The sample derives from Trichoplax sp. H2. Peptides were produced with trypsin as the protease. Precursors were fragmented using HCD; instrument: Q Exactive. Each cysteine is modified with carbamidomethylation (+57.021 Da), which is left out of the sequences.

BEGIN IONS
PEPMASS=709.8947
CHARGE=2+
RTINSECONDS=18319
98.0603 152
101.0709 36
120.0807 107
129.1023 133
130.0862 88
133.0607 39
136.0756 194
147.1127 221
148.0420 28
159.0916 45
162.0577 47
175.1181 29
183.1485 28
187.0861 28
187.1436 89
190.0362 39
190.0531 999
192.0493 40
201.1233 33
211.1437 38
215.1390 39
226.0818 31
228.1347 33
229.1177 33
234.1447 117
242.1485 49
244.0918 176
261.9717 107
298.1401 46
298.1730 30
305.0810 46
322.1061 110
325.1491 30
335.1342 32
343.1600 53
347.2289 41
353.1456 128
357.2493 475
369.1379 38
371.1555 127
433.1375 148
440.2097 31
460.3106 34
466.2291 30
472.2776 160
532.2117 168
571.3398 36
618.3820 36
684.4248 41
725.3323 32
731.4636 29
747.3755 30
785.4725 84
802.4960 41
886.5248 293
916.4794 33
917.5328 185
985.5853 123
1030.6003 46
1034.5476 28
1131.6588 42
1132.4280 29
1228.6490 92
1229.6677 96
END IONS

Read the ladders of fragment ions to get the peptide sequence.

The precursor at m/z 709.8947, charge 2+, has a neutral mass of 1417.775 Da.

y ions read from the C-terminal end; the starting point is water plus a proton (19.018):
y1 147.1127: +128.0949 = K
y2 234.1447: +87.0320 = S
y3 347.2289: +113.0842 = L/I
y4 460.3106: +113.0817 = L/I
y6 618.3820: +158.0714 = a gap consistent with A + S, or G + T
y7 731.4636: +113.0816 = L/I
y8 802.4960: +71.0324 = A
y9 917.5328: +115.0368 = D
y10 1030.6003: +113.0675 = L/I
y11 1131.6588: +101.0585 = T
End of the y ladder to MH+: 287.12 = a gap consistent with M + R, or T + W

The steps fix <gap 287.12>TLDAL<gap 158.0714>LLSK, where a mass stands for residues that they leave open. L = Leu or Ile.

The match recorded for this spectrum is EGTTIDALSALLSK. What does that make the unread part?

Gap 287.12 -> EGT (287.112)
Gap 158.0714 -> SA (158.069)
Whole peptide: calculated 1417.766 Da, measured 1417.775.

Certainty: fairly confident, 90%
Fragment matches: y1 147.1127, y9 917.5328, y1-H2O 129.1023, b4-H2O 371.1555, y2 234.1447, y1-NH3 130.0862, y8-NH3 785.4725, y10 1030.6003, y11 1131.6588, y8 802.4960, y3 347.2289, y6 618.3820, y4 460.3106, y7 731.4636